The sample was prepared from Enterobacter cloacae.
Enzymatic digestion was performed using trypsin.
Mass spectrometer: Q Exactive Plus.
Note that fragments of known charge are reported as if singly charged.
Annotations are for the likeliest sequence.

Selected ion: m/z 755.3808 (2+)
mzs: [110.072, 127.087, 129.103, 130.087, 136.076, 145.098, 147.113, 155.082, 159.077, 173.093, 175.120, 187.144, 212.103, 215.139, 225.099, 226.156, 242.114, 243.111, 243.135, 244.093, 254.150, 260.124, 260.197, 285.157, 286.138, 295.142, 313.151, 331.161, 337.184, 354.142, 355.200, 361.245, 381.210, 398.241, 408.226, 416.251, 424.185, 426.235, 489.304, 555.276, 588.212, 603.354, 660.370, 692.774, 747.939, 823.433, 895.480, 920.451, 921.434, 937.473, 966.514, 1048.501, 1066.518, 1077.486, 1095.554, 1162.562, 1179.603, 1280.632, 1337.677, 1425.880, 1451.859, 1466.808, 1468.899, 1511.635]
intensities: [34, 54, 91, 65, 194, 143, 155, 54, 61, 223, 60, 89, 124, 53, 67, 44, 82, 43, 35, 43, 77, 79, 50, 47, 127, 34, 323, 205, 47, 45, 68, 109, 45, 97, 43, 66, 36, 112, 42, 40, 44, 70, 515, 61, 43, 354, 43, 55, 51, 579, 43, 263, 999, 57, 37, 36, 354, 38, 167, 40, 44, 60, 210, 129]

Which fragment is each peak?
y9 (1066.518) | y8 (937.473) | y6 (660.370) | y7 (823.433) | y10 (1179.603) | b4-H2O (313.151) | y9-H2O (1048.501) | b2 (173.093) | b4 (331.161) | Imm-Y (136.076) | y12 (1337.677) | y1 (147.113) | a2 (145.098) | b3-H2O (212.103) | b5-H2O (426.235) | y3 (361.245) | y1-H2O (129.103) | internal-TI-CO (187.144) | internal-TGT-H2O (242.114) | internal-TGT (260.124) | y5 (603.354) | y1-NH3 (130.087) | internal-TG (159.077) | y8-NH3 (920.451) | b2-H2O (155.082) | internal-TI (215.139) | y2 (260.197) | internal-EN (244.093) | internal-NQ (243.111) | y4 (489.304) | b6-H2O (555.276) | internal-IE (243.135)

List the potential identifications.
ATGTIENYGNQTLK, 99%

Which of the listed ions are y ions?
y1, y2, y3, y4, y5, y6, y7, y8, y9, y10 and y12.

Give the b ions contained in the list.
b2 and b4.

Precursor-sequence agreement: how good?
The expected m/z is 755.3808, making the error 0.0 ppm.